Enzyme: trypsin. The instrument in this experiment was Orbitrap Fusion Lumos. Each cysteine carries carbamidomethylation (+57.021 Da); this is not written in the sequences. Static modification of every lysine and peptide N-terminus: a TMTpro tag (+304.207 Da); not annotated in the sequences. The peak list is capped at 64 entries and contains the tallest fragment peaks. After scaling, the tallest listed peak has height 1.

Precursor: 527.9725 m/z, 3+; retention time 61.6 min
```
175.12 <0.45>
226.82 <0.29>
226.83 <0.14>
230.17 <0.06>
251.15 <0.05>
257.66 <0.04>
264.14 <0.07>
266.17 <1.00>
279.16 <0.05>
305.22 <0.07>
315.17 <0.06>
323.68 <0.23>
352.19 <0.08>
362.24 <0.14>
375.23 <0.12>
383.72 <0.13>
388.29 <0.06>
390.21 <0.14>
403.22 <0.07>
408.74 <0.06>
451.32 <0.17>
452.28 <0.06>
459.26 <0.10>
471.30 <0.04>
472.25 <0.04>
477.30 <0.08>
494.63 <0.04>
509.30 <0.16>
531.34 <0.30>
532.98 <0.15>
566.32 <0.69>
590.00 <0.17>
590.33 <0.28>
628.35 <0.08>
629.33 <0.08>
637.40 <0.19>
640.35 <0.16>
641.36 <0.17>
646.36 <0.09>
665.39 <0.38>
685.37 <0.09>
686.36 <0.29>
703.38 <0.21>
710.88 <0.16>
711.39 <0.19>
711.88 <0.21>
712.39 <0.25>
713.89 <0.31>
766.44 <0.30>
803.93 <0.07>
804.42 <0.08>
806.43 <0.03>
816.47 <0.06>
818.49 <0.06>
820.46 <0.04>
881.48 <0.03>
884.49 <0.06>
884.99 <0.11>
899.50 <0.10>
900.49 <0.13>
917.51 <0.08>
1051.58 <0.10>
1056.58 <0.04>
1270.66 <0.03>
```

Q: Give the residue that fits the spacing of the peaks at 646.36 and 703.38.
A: The gap amounts to 57.02; the matching residue is glycine (G) at residue mass 57.02.

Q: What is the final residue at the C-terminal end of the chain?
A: Arginine, i.e. R.

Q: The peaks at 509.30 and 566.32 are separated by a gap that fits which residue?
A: The separation is 57.02, consistent with glycine (G) at residue mass 57.02.

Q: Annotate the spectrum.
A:
175.12  y(1)
531.34  y(4)
266.17  y(4)++
646.36  y(5)
323.68  y(5)++
703.38  y(6)
352.19  y(6)++
816.47  y(7)
408.74  y(7)++
917.51  y(8)
459.26  y(8)++
362.24  b(1)
509.30  b(2)
566.32  b(3)
665.39  b(4)
766.44  b(5)
1051.58  b(8)
257.66  y(4)-NH3++
628.35  y(5)-H2O
629.33  y(5)-NH3
315.17  y(5)-NH3++
685.37  y(6)-H2O
686.36  y(6)-NH3
899.50  y(8)-H2O
900.49  y(8)-NH3
1056.58  y(10)-NH3
637.40  a(4)
472.25  int. N[Deamidated]SLR
305.22  tag ion

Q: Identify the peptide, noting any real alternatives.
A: GFGVTLGN[Deamidated]SLRR (99%)

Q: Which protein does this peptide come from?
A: DNA-directed RNA polymerase subunit alpha (rpoA, Q6MJ36), residues 40 to 51.

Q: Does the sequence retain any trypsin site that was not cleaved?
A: 1 in total, after R11.

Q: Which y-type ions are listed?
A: y1, y4, y5, y6, y7 and y8.